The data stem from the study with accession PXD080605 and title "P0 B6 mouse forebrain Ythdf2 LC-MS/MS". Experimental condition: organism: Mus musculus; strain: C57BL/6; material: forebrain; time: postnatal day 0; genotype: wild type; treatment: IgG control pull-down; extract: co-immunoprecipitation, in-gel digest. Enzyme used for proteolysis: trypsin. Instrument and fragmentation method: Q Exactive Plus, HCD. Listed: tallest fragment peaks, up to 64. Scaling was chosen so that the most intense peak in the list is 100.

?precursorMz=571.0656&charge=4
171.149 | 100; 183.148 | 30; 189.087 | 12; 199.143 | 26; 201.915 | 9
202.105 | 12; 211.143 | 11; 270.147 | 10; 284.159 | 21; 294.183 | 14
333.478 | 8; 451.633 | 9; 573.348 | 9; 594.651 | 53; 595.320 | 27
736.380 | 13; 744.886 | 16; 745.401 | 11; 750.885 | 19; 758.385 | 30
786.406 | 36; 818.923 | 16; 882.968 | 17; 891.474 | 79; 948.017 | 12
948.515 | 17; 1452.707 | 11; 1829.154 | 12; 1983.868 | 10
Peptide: VVSTLPIAH[+57.0215]QDWLRGKEFK [speculative]; VVSTLPIAHQD[+57.0215]WLRGKEFK [speculative]; VVSTLPIAHQDWLRGKE[+57.0215]FK [speculative]
Measured neutral mass: 2280.233 Da
Fragment assignments for the leading candidate: 171.149 (a(2)), 183.148 (internal LP-CO), 189.087 (internal ST), 199.143 (b(2)), 211.143 (internal LP), 294.183 (y(2)), 594.651 (y(14)(3+)), 750.885 (y(11)(2+)), 786.406 (y(12)(2+)), 882.968 (y(14)-NH3(2+)), 891.474 (y(14)(2+)), 948.017 (y(15)(2+)), 948.515 (y(15)(2+) M+1)